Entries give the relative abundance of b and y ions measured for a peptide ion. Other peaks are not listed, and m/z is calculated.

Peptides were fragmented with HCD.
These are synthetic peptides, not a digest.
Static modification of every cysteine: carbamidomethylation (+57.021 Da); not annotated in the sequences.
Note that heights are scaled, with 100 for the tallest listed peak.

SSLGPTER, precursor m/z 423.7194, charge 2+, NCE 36
175.0713 12 b2
175.1190 34 y1
251.6346 15 y4 2+
304.1616 5 y2
345.1768 3 b4
405.2092 12 y3
442.2296 1 b5
502.2620 33 y4
559.2834 100 y5
672.3675 22 y6

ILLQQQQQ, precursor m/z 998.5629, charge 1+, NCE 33
147.0764 36 y1
227.1754 100 b2
275.1350 30 y2
340.2595 32 b3
403.1936 20 y3
468.3181 38 b4
531.2521 21 y4
596.3766 41 b5
724.4352 36 b6
772.3948 7 y6
852.4938 12 b7

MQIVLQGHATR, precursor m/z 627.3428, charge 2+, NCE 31
175.1190 11 y1
260.1064 100 b2
276.1666 4 y2
335.1750 2 y6 2+
347.2037 6 y3
373.1904 42 b3
391.7170 6 y7 2+
441.2512 5 y8 2+
472.2588 10 b4
484.2627 9 y4
497.7932 9 y9 2+
541.2841 33 y5
561.8226 3 y10 2+
585.3429 2 b5
669.3427 40 y6
713.4014 2 b6
782.4268 67 y7
881.4952 68 y8
978.5189 1 b9
994.5792 61 y9
1122.6378 4 y10